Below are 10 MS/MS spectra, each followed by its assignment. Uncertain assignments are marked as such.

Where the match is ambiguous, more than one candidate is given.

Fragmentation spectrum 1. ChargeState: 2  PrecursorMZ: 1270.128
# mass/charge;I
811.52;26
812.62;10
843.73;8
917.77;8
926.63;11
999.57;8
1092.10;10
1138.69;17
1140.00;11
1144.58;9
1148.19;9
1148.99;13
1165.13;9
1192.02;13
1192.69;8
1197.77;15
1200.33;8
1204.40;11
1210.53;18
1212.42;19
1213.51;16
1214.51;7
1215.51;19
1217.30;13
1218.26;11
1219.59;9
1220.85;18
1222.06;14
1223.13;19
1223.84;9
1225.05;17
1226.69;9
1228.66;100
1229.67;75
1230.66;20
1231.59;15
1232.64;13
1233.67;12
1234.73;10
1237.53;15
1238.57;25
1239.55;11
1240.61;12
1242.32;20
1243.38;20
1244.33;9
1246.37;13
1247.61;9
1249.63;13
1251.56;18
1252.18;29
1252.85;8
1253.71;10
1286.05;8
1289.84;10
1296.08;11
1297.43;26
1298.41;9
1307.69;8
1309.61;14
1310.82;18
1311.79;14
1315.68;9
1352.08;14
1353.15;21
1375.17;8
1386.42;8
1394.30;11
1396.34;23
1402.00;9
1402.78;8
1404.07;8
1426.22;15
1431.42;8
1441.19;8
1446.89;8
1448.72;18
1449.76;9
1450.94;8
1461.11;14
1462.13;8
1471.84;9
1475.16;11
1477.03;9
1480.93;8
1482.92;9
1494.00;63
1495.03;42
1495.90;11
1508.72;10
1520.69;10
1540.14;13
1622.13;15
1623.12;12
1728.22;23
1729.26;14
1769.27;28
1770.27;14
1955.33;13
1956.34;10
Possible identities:
  NEINLWFKPEELVDYGLDSEK as its M+1 isotope	98%
Elemental formula: C116H172N26O38
Peak assignments: 811.52 = y7, 812.62 = y7 isotope, 917.77 = b7, 926.63 = y8, 1138.69 = y10, 1494.00 = y13, 1495.03 = y13 isotope, 1622.13 = y14, 1623.12 = y14 isotope, 1728.22 = b14, 1729.26 = b14 isotope, 1955.33 = y16, 1956.34 = y16 isotope

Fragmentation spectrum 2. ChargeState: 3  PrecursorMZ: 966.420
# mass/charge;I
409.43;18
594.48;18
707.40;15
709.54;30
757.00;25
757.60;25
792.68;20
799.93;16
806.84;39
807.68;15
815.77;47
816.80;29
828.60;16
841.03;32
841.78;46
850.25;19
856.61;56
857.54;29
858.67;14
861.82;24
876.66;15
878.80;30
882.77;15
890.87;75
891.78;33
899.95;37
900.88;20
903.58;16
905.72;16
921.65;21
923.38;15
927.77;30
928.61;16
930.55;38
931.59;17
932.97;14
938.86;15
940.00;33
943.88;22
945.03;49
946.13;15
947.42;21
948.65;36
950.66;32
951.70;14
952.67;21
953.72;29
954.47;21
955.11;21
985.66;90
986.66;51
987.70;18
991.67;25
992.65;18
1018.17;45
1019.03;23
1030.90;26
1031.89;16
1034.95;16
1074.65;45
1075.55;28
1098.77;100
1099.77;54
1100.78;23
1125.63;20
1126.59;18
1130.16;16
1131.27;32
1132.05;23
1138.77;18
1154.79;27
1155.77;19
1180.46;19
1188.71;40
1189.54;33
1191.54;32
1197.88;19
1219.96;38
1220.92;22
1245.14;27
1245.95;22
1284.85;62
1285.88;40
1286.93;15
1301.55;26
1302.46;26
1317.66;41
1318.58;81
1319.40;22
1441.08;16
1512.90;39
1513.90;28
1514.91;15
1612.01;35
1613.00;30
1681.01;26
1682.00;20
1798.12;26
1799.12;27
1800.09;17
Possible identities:
  FFYGPDTYYDN[Deamidated]EVSVLEM[Oxidation]DGQFDK as its M+1 isotope	90%
Elemental formula: C132H178N26O46S
Peak assignments: 409.43 = y3, 594.48 = y5, 709.54 = y6, 757.00 = y13^2, 806.84 = b13^2, 828.60 = b7, 841.78 = b14-H2O^2, 856.61 = y7, 857.54 = y7 isotope, 899.95 = b15^2, 953.72 = y16^2, 985.66 = y8, 986.66 = y8 isotope, 991.67 = b8, 992.65 = b8 isotope, 1098.77 = y9, 1099.77 = y9 isotope, 1154.79 = b9, 1155.77 = b9 isotope, 1191.54 = y20^2, 1197.88 = y10, 1284.85 = y11, 1285.88 = y11 isotope, 1512.90 = y13

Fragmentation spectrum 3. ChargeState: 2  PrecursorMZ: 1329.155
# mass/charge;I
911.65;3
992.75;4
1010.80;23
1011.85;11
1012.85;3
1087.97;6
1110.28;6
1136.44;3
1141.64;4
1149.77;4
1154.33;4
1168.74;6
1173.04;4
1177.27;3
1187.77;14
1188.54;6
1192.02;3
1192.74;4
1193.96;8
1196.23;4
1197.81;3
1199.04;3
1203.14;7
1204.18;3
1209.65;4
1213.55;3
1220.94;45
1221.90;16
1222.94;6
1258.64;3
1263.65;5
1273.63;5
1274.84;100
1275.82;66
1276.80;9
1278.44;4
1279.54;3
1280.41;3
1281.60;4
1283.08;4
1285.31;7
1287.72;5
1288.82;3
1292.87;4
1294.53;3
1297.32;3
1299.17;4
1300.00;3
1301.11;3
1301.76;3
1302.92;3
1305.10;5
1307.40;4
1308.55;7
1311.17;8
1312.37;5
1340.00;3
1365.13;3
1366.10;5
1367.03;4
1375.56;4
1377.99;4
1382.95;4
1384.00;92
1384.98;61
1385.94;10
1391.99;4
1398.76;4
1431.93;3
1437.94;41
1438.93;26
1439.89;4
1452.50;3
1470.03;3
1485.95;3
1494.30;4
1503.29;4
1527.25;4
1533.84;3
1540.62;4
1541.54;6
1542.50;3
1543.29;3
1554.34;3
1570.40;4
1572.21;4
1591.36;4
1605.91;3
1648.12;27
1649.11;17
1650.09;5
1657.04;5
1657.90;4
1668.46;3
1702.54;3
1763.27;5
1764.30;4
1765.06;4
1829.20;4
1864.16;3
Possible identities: none found

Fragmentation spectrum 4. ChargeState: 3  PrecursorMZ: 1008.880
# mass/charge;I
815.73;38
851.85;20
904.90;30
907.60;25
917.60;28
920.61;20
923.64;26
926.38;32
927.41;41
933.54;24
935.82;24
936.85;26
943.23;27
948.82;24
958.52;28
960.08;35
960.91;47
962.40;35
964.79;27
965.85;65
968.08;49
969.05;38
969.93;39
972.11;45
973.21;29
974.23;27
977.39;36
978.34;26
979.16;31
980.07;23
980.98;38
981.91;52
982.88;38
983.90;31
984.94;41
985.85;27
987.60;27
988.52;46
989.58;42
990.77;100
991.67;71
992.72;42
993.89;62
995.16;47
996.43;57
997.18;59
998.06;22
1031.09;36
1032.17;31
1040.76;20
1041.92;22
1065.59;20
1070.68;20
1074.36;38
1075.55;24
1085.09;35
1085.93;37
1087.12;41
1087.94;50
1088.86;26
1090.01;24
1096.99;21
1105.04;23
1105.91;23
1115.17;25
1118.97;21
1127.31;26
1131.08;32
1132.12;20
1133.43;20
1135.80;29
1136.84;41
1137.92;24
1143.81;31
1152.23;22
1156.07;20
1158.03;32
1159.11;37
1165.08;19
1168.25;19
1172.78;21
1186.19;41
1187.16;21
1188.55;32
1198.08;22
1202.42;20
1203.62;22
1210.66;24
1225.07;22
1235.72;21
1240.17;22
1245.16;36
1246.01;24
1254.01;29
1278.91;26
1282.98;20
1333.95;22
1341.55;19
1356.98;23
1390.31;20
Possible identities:
  KDFGSIDILVHSLANGPEVSKPLLETSR as its M+2 isotope	20%
  KDFGSIDILVHSLAN[Deamidated]GPEVSKPLLETSR as its M+1 isotope	15%
A deamidated peptide is hard to tell from a heavier isotope of the unmodified one.
Peak assignments for the first candidate: 968.08 = y18^2, 997.18 = b19^2, 1040.76 = b20^2, 1074.36 = y20^2, 1245.16 = y23^2, 1390.31 = y26^2

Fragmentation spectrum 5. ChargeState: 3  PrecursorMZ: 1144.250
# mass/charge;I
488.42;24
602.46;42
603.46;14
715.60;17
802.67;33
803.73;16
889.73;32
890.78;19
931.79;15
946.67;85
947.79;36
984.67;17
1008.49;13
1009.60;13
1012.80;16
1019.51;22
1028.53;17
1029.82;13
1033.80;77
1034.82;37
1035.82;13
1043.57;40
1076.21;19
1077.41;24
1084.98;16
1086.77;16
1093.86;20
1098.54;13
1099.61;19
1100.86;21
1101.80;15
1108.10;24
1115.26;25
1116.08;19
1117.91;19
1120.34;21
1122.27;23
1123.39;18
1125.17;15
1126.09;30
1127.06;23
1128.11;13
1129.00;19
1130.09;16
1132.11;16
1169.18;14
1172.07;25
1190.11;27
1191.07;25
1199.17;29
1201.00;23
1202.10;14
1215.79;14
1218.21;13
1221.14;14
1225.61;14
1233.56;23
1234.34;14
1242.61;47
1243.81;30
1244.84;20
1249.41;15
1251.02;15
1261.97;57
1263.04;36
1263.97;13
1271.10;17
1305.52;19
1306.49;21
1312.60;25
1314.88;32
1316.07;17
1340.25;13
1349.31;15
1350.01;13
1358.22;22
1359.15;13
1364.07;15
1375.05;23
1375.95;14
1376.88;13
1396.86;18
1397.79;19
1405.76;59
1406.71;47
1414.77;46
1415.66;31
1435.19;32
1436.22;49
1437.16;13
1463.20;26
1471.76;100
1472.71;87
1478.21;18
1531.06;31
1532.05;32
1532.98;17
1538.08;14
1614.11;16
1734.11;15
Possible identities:
  IFNGSGKPIDN[Deamidated]GPPILAEAYLDISGSSINPSER as its M+1 isotope	65%
  IFN[Deamidated]GSGKPIDNGPPILAEAYLDISGSSINPSER as its M+1 isotope	25%
Peak assignments for the first candidate: 488.42 = y4, 602.46 = y5, 603.46 = y5 isotope, 715.60 = y6, 802.67 = y7, 803.73 = y7 isotope, 889.73 = y8, 890.78 = y8 isotope, 946.67 = y9, 947.79 = y9 isotope, 1012.80 = b10-NH3, 1029.82 = b10, 1033.80 = y10, 1034.82 = y10 isotope, 1115.26 = y21^2, 1261.97 = y12, 1263.04 = y12 isotope, 1314.88 = b26^2, 1364.07 = y26^2, 1375.05 = y13, 1375.95 = y13 isotope, 1414.77 = b28^2, 1471.76 = b29^2, 1538.08 = y14

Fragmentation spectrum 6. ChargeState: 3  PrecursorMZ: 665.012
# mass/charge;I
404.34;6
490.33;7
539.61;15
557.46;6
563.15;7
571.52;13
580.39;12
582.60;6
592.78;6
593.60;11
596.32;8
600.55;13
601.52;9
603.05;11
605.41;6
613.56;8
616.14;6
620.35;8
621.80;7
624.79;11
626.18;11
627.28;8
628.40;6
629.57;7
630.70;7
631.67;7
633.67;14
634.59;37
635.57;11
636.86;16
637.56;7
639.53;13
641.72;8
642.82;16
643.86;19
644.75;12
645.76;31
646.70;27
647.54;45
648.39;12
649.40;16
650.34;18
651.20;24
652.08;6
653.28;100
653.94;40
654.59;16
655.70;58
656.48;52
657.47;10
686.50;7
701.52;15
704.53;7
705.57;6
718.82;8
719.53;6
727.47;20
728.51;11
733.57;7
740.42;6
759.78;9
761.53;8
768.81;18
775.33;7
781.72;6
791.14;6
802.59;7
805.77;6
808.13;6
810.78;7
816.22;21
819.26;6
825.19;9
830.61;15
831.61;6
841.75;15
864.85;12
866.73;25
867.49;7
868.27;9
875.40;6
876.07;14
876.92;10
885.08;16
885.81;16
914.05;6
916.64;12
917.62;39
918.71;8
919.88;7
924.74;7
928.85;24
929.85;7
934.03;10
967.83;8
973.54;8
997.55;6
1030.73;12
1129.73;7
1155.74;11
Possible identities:
  HSSTQYPDVNHAVVITPK	99%
Elemental formula: C88H137N25O28
Peak assignments: 539.61 = y10^2, 557.46 = y5, 645.76 = y12^2, 727.47 = y7, 728.51 = y7 isotope, 791.14 = y14^2, 825.19 = b15^2, 841.75 = y15^2, 885.08 = y16^2, 928.85 = y17^2

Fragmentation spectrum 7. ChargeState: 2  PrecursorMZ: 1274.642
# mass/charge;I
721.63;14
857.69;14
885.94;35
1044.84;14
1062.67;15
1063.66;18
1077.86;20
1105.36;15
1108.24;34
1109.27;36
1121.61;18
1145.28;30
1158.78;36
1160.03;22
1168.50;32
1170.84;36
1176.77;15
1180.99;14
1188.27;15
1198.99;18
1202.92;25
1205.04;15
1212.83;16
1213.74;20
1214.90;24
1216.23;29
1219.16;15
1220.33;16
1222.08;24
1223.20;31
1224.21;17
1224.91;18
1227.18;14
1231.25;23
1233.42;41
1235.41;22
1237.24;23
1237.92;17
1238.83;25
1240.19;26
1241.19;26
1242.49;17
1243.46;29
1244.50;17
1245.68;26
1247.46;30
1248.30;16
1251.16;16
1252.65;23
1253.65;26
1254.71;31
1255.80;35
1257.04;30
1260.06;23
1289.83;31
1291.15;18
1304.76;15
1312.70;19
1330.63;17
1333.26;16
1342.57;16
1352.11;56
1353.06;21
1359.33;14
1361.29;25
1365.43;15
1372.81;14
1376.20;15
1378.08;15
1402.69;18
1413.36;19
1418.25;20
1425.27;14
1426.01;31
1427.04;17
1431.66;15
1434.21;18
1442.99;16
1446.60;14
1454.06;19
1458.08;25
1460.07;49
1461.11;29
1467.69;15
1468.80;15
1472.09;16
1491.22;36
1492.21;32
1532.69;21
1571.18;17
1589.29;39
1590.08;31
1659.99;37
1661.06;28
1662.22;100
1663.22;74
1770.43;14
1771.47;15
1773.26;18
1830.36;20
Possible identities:
  VINDEFGLAEGLMTTVHATTATQK as its M+1 isotope	65%
  VIN[Deamidated]DEFGLAEGLMTTVHATTATQK	30%
A deamidated peptide is hard to tell from a heavier isotope of the unmodified one.
Peak assignments for the first candidate: 857.69 = y8, 1158.78 = y11, 1168.50 = y22^2, 1224.91 = y23^2, 1289.83 = y12, 1372.81 = b13-NH3, 1460.07 = y14, 1461.11 = y14 isotope, 1659.99 = y16, 1661.06 = y16 isotope, 1773.26 = y17

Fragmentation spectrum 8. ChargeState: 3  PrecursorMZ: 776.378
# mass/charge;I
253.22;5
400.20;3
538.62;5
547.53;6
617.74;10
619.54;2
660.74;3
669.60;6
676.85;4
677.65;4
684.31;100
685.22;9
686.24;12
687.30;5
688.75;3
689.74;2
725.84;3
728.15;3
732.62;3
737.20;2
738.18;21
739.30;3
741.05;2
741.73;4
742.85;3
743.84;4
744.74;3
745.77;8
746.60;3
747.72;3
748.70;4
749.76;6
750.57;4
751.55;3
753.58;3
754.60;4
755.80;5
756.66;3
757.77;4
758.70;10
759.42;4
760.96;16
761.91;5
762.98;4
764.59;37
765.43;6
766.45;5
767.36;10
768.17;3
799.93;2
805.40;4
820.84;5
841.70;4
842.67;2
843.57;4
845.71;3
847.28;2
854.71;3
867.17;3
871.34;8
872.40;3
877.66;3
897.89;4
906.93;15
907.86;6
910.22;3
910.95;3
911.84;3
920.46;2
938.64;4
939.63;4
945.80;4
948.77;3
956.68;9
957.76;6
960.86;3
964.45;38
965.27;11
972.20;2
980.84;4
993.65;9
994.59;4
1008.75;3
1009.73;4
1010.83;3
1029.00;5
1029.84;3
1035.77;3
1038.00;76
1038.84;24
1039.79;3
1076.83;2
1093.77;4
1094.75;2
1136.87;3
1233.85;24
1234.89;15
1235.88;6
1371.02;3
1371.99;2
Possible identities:
  DHFDATVGIHPTSAEEIVTMR as its M+1 isotope	99%
Elemental formula: C100H156N28O34S
Peak assignments: 253.22 = b2, 400.20 = b3, 617.74 = y11^2, 686.24 = y12^2 or y19-H2O^3, 738.18 = y20^3, 906.93 = y17^2, 956.68 = b9, 957.76 = b9 isotope, 964.45 = y18^2, 1038.00 = y19^2, 1233.85 = y11, 1234.89 = y11 isotope

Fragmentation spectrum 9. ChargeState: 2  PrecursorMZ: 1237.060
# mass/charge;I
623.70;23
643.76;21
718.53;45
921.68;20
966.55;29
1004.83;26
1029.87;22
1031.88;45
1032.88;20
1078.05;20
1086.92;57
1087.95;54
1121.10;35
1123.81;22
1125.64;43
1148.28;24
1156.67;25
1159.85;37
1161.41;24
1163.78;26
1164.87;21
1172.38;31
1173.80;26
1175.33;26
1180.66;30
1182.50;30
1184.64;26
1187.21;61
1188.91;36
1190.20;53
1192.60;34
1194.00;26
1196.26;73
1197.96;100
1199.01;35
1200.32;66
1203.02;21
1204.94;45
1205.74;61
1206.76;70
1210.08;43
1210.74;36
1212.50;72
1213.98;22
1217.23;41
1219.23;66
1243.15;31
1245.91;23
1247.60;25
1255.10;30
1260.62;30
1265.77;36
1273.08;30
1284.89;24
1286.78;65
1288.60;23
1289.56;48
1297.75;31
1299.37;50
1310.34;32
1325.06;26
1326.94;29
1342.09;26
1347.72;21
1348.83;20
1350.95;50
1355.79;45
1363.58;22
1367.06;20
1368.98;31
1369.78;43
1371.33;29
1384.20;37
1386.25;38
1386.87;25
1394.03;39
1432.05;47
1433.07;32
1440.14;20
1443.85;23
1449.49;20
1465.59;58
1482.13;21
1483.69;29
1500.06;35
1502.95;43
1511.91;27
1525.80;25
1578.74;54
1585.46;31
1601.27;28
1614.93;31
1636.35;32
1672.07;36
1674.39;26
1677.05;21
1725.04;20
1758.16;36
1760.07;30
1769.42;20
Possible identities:
  IWQTGESGGGGGGGGGAGGAEESGSAPPK as its M+1 isotope	25%
Peak assignments: 1184.64 = b14-NH3, 1483.69 = b19-NH3

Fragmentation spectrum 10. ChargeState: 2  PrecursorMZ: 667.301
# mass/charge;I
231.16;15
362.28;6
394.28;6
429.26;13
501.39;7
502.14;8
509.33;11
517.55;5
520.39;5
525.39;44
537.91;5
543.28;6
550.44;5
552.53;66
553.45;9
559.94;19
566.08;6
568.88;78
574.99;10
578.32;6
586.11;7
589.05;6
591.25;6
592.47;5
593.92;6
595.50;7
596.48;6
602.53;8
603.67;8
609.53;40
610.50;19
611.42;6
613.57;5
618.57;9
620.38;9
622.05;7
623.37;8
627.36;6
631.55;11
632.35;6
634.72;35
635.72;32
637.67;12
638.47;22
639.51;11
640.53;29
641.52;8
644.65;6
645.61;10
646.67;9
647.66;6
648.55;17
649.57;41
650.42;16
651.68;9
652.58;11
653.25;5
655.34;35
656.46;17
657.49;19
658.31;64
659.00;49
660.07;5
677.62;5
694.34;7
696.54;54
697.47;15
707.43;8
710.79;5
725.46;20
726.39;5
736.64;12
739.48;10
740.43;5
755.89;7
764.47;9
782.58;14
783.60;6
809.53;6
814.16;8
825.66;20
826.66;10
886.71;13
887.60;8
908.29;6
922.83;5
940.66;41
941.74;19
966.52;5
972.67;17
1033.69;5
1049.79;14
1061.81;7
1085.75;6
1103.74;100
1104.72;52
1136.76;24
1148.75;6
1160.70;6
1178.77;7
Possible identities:
  TEYDESGPSIVH	99%
Elemental formula: C57H84N14O23
Peak assignments: 231.16 = b2, 394.28 = b3, 509.33 = b4, 552.53 = y5, 553.45 = y5 isotope, 609.53 = y6, 610.50 = y6 isotope, 620.38 = b5-H2O, 638.47 = b5, 639.51 = b5 isotope, 658.31 = prec-H2O^2, 696.54 = y7, 697.47 = y7 isotope, 707.43 = b6-H2O, 725.46 = b6, 726.39 = b6 isotope, 764.47 = b7-H2O, 782.58 = b7, 783.60 = b7 isotope, 825.66 = y8, 826.66 = y8 isotope, 940.66 = y9, 941.74 = y9 isotope, 966.52 = b9, 1085.75 = y10-H2O, 1103.74 = y10, 1104.72 = y10 isotope, 1160.70 = b11-H2O, 1178.77 = b11

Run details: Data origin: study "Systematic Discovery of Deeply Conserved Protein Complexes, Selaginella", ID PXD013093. The sample is from Selaginella moellendorffii. Digest: trypsin. Measurements were performed with Orbitrap Fusion Lumos as the instrument. Low-resolution MS/MS; allow 0.5 m/z on fragment masses.